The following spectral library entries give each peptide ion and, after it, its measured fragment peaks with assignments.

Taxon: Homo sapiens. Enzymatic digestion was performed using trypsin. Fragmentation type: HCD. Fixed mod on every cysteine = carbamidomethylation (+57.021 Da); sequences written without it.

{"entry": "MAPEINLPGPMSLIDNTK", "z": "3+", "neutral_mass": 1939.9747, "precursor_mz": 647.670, "m_z": [111.12, 117.07, 117.09, 119.09, 121.10, 123.12, 129.10, 133.09, 135.12, 137.13, 149.13, 155.08, 161.13, 173.15, 175.09, 175.13, 177.11, 203.09, 217.20, 219.21, 227.10, 228.13, 247.24, 264.27, 265.25, 277.22, 280.26, 283.26, 309.28, 335.17, 340.19, 355.19, 362.21, 367.34, 420.81, 454.23, 477.23, 503.15, 509.77, 531.14, 534.25, 534.76, 567.32, 585.00, 586.80, 590.31, 603.01, 629.56, 643.34, 656.31, 666.02, 703.40, 721.39, 769.40, 790.43, 801.89, 858.44, 921.46, 922.46, 939.40, 1018.52, 1075.55, 1076.55, 1172.60], "intensity": [27, 11, 61, 13, 16, 16, 37, 44, 27, 13, 31, 15, 12, 31, 16, 29, 15, 13, 12, 15, 31, 44, 31, 28, 33, 33, 23, 33, 12, 35, 26, 26, 12, 14, 34, 45, 46, 34, 50, 40, 13, 14, 50, 13, 100, 68, 13, 14, 12, 36, 31, 30, 36, 13, 100, 30, 33, 28, 28, 13, 36, 31, 37, 65], "ion": ["", "", "", "", "", "", "y1-H2O+", "", "", "", "", "", "", "", "a2+", "", "", "b2+", "", "", "", "", "", "", "", "", "", "", "", "", "PEI internal", "", "y3+", "", "", "PEIN internal", "y4+", "", "y9++", "", "", "", "", "", "y11++", "y5+", "", "", "y12++", "b6+", "", "y6+", "", "b7+", "y7+", "", "", "y8+", "y8+ isotope", "", "y9+", "y10+", "y10+ isotope", "y11+"]}
Confidence in the match: 0.99

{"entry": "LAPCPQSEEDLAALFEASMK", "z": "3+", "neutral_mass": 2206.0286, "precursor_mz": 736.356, "m_z": [102.06, 103.56, 104.07, 115.09, 118.03, 120.08, 125.57, 129.10, 130.09, 133.04, 133.09, 147.11, 147.58, 157.13, 169.60, 177.10, 179.05, 185.13, 191.61, 201.12, 205.10, 226.12, 230.10, 233.17, 245.08, 256.17, 258.09, 262.12, 276.10, 277.12, 278.15, 289.19, 297.16, 365.19, 368.20, 381.19, 436.23, 442.21, 461.15, 472.18, 481.28, 483.21, 528.72, 547.26, 564.24, 565.27, 618.35, 656.30, 667.33, 686.27, 699.28, 712.34, 731.44, 825.42, 883.41, 889.47, 891.48, 896.46, 943.35, 967.50, 978.50, 1127.47, 1208.59, 1240.56], "intensity": [10, 24, 7, 18, 13, 41, 26, 13, 15, 9, 29, 26, 20, 29, 14, 14, 9, 26, 11, 10, 11, 25, 16, 10, 7, 8, 51, 14, 57, 16, 13, 10, 9, 31, 10, 9, 33, 26, 9, 10, 9, 24, 12, 7, 21, 36, 20, 9, 11, 34, 9, 100, 13, 47, 10, 7, 7, 63, 45, 34, 15, 41, 9, 7], "ion": ["immonium E", "", "", "", "", "immonium F", "", "y1-H2O+", "y1-NH3+", "immonium C(cam)", "", "y1+", "", "a2+", "", "", "", "b2+", "", "", "", "PQ internal", "PC-CO internal", "", "ED internal", "LAA internal", "PC internal", "", "", "FE internal", "y2+", "", "", "y3+", "", "", "y4+", "b4+", "SEED internal", "", "", "PCPQ internal", "", "y5-H2O+", "", "y5+", "", "", "b6+", "PQSEED internal", "PCPQSE internal", "y6+", "", "y7+", "b8+", "", "", "y8+", "", "y9+", "", "b10+", "", "b11+"]}
Confidence in the match: 0.99

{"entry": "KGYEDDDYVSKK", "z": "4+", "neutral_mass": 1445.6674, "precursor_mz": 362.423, "m_z": [102.06, 107.05, 110.07, 119.05, 120.08, 129.10, 130.05, 130.09, 136.08, 143.12, 147.11, 161.10, 168.11, 169.10, 173.08, 175.12, 185.06, 186.12, 193.10, 199.11, 202.09, 203.07, 204.13, 215.14, 216.13, 221.09, 223.11, 231.06, 235.14, 241.08, 242.63, 247.11, 247.14, 249.16, 251.10, 260.20, 265.12, 266.17, 275.21, 285.13, 303.21, 315.17, 321.68, 331.17, 346.09, 349.19, 357.16, 370.20, 377.20, 384.20, 386.20, 404.25, 404.71, 418.24, 427.71, 461.31, 478.23, 484.25, 485.23, 486.24, 503.28, 604.31, 624.37, 721.38], "intensity": [31, 5, 9, 7, 11, 60, 5, 14, 100, 4, 21, 5, 5, 4, 4, 12, 10, 6, 8, 5, 3, 7, 5, 3, 12, 3, 3, 7, 3, 3, 6, 24, 5, 4, 10, 3, 3, 4, 4, 9, 14, 3, 9, 5, 4, 16, 6, 5, 4, 4, 23, 6, 5, 7, 4, 13, 5, 6, 5, 4, 4, 4, 6, 3], "ion": ["immonium E", "", "", "", "", "y1-H2O+", "", "y1-NH3+", "immonium Y", "", "y1+", "", "b2-H2O+", "b2-NH3+", "", "", "", "b2+", "", "", "", "", "", "", "", "", "", "", "", "", "", "", "", "", "", "", "", "", "y2+", "", "", "", "", "b3-H2O+", "DDD internal", "b3+", "", "y6++", "", "", "", "", "", "", "y7++", "y4+", "b4+", "", "y8++", "", "", "", "y5+", "y6-H2O+"]}
Confidence in the match: 0.99

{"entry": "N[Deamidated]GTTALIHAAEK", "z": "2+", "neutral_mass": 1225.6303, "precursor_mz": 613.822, "m_z": [86.10, 87.06, 101.07, 102.06, 104.05, 110.07, 120.08, 129.10, 130.07, 130.09, 136.08, 147.11, 157.10, 158.09, 159.09, 159.11, 170.06, 173.05, 173.13, 175.12, 185.09, 199.18, 201.12, 209.10, 217.14, 226.12, 228.10, 256.09, 258.14, 274.10, 276.16, 335.15, 336.12, 339.13, 347.19, 353.19, 357.14, 362.18, 410.17, 418.23, 428.17, 446.18, 464.19, 477.28, 482.19, 494.22, 536.27, 555.29, 556.30, 559.27, 577.27, 595.81, 596.30, 604.81, 605.32, 668.37, 705.36, 781.45, 804.87, 811.42, 820.40, 852.49, 855.40, 953.54], "intensity": [65, 8, 14, 11, 13, 29, 27, 100, 34, 25, 34, 40, 9, 8, 13, 9, 12, 11, 8, 24, 11, 12, 11, 8, 16, 8, 13, 15, 10, 18, 9, 11, 8, 10, 14, 8, 19, 10, 15, 20, 14, 13, 9, 12, 8, 8, 9, 44, 14, 9, 14, 10, 13, 15, 16, 34, 9, 37, 8, 8, 12, 26, 13, 22], "ion": ["immonium L/I", "", "", "immonium E", "", "immonium H", "", "y1-H2O+", "", "y1-NH3+", "", "y1+", "", "", "", "", "", "b2+", "", "", "", "", "", "HA internal", "", "", "", "b3-H2O+", "y2-H2O+", "b3+", "y2+", "", "", "", "y3+", "", "b4-H2O+", "", "", "y4+", "b5-H2O+", "b5+", "", "y9++", "", "", "", "y5+", "y11++", "b6+", "", "", "", "prec-H2O++", "prec-H2O++ isotope", "y6+", "", "y7+", "", "", "", "y8+", "", "y9+"]}
Confidence in the match: 0.99